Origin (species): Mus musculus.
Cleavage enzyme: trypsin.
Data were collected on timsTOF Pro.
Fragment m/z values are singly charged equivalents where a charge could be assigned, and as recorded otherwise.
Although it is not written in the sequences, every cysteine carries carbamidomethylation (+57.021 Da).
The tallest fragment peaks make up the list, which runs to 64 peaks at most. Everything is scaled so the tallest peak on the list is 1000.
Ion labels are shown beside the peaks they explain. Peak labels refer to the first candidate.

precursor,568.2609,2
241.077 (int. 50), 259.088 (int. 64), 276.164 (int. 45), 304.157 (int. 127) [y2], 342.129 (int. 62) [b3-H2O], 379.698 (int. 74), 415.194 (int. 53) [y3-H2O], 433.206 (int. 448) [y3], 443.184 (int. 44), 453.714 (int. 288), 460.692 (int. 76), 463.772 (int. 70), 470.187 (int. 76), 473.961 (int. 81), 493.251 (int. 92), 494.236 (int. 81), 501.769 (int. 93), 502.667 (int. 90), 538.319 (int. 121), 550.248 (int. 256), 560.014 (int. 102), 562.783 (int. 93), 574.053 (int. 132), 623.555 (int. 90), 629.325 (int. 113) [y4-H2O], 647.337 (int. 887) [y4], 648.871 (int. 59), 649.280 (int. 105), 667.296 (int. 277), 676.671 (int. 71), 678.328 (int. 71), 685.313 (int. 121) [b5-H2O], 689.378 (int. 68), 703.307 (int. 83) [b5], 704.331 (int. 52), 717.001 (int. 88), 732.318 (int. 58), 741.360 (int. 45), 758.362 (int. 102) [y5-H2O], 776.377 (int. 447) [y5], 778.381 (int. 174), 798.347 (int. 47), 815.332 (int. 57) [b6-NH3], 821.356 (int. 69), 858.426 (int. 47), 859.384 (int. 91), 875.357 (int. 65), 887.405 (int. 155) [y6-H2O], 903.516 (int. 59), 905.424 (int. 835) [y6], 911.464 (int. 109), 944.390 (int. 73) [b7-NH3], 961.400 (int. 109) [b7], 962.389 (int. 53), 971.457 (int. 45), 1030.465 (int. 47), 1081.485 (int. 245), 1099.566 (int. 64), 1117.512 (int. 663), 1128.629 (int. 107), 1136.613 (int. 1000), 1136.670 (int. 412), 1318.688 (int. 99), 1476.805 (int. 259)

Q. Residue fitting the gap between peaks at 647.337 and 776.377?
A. A gap of 129.040 fits glutamate (E), residue mass 129.043.

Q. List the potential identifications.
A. ETEEK[+86.0368]EER - 90%